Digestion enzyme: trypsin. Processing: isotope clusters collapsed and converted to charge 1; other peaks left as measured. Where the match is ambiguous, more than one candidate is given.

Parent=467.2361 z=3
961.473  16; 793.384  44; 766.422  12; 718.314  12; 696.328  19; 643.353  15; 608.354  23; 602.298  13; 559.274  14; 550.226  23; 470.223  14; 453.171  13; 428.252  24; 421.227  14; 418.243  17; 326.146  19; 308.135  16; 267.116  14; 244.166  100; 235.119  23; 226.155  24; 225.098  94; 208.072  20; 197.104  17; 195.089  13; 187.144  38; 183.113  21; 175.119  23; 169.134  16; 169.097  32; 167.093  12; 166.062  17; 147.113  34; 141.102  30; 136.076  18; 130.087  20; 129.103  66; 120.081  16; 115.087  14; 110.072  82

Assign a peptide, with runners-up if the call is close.
SHTLPAPHN(+0.98)AEPK - good

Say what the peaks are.
110.072: H immonium, 129.103: y1-H2O, 130.087: y1-NH3, 141.102: internal PA-CO, 147.113: y1, 169.097: internal PA, 197.104: a2, 225.098: b2, 226.155: y2-H2O, 235.119: internal PH, 244.166: y2, 308.135: b3-H2O, 326.146: b3, 453.171: internal HN(+0.98)AE, 470.223: b9-NH3 2+, 550.226: internal PHN(+0.98)AE, 559.274: y5, 696.328: y6, 793.384: y7, 961.473: y9

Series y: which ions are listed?
y1, y2, y5, y6, y7 and y9.

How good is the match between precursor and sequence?
Calculated m/z: 467.2370; error: -1.9 ppm.